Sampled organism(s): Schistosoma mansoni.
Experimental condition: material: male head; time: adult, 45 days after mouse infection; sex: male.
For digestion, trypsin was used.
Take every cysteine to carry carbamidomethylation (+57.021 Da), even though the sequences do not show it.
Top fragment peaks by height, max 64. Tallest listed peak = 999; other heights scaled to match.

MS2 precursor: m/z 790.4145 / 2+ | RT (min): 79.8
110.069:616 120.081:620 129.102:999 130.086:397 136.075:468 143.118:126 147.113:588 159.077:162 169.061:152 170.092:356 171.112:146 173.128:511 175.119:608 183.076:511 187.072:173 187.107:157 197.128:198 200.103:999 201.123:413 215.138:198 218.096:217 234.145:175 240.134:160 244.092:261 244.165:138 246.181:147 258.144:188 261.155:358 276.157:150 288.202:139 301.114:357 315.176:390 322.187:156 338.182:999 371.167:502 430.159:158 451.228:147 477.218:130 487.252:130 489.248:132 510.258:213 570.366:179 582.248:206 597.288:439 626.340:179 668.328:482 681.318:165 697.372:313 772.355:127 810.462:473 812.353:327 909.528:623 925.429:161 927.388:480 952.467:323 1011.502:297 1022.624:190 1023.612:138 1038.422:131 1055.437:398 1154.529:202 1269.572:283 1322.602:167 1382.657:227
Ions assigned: {"y1": 175.119, "y5": 626.340, "y6": 697.372, "y7": 810.462, "y8": 909.528, "y9": 1022.624, "b2": 187.072, "b3": 301.114, "b4": 430.159, "b2-H2O": 169.061, "a2": 159.077, "immonium H": 110.069}
Peptide: DANEQLVLAHVTNR
Certainty: very high, 99%
Other possibilities: -
Mods: none; Chemical formula: C66H110N22O23; Precursor error: +1.9 ppm; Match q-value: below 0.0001; Protein: Zinc transporter 6 (A0A5K4F4J7); Location: 324-337; Protein's organism: Schistosoma mansoni; Residues the ladder does not order: D1-A2, H10-N13